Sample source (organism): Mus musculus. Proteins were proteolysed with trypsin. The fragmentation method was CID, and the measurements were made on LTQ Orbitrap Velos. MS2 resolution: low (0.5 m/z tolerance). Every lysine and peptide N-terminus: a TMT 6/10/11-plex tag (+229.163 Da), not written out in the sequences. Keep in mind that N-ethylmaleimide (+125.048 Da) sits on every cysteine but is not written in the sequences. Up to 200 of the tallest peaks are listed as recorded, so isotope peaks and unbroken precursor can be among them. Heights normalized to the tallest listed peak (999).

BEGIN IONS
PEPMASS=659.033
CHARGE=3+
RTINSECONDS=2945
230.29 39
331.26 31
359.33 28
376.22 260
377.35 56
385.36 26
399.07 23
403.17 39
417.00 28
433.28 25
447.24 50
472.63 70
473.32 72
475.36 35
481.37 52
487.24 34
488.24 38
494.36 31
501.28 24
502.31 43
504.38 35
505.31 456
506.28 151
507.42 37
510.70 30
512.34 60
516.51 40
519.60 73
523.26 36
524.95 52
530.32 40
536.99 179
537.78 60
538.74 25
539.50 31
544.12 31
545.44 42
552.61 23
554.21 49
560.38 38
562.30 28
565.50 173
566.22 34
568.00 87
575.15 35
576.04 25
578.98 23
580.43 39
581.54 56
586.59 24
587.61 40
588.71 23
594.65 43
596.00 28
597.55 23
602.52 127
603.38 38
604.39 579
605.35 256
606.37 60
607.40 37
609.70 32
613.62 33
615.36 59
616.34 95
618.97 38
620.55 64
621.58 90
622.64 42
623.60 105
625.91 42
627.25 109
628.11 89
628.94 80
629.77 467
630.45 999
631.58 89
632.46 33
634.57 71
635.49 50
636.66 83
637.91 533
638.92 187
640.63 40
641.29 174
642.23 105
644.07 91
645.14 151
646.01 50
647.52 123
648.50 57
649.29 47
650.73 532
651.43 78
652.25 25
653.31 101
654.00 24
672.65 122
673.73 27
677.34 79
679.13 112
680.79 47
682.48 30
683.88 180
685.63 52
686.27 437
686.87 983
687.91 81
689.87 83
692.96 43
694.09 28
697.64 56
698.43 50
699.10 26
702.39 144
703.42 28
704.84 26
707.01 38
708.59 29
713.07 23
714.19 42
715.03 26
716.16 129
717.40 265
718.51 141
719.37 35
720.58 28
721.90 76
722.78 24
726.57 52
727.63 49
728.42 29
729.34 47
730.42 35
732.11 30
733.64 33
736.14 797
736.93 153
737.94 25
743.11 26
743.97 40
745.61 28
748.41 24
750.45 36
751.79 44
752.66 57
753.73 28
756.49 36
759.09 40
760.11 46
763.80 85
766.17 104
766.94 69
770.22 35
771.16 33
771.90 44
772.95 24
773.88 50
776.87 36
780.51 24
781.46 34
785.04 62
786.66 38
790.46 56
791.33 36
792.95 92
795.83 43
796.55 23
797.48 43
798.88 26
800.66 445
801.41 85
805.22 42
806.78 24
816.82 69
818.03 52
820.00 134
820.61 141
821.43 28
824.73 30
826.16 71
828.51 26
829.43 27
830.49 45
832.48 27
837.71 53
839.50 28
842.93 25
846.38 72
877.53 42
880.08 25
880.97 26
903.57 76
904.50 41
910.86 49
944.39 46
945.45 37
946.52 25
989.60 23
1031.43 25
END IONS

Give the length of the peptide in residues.
It has 13 residues.

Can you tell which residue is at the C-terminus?
Residue: lysine (K).

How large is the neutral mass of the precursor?
Result 1974.077 Da; calc: (m/z − 1.00728) × 3.

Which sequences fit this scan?
1) LHAMFDQGEIVEK | 99%

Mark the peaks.
y1 = 376.22, y1 iso1 = 377.35, y2 = 505.31, y2 iso1 = 506.28, b7++ = 536.99, b8++ = 565.50, y3 = 604.39, y3 iso1 = 605.35, b9++ = 629.77, y9++ = 647.52, precursor-H2O+++ = 653.31, b10++ = 686.27, y4 = 717.40, y4 iso1 = 718.51, b11++ = 736.14, b12++ = 800.66